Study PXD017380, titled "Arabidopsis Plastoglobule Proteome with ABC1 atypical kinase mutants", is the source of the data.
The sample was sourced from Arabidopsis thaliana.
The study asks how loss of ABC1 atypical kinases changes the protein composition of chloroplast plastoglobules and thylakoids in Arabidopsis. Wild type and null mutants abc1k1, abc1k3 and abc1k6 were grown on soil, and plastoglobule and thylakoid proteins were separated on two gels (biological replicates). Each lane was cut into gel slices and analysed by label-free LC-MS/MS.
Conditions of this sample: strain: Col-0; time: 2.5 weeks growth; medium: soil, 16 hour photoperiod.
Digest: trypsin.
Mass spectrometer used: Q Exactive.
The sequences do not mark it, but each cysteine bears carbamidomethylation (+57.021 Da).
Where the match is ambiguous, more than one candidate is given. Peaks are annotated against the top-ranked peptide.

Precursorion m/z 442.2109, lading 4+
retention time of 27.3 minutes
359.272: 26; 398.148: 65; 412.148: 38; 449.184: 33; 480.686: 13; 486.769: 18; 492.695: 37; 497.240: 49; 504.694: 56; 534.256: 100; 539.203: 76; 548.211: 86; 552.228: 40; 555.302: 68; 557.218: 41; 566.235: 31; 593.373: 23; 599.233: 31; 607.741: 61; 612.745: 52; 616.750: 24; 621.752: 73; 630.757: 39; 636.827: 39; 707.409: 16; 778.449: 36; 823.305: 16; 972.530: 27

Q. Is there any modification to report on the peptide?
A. Negative.

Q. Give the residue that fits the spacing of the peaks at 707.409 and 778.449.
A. The difference is 71.040, which corresponds to alanine (A), residue mass 71.037.

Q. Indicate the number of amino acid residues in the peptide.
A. 15 residues in total.

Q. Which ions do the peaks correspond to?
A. 359.272 [y3+]; 593.373 [y5+]; 707.409 [y6+]; 778.449 [y7+]; 972.530 [y9+]; 486.769 [y9++]; 555.302 [y10++]; 636.827 [y11++]; 497.240 [y13+++]; 630.757 [b11++]; 621.752 [b11-H2O++]

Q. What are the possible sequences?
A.
1. FEGCYHGHANSFLVK (almost certain, 99%)

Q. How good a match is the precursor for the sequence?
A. The error is +5.8 ppm, given a calculated m/z of 442.2083.

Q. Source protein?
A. Glutamate-1-semialdehyde 2,1-aminomutase 2, chloroplastic (GSA2, Q42522), residues 185 to 199; number of other genes with the same peptide: 2.

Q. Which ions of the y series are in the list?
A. y3, y5, y6, y7, y9, y10, y11 and y13.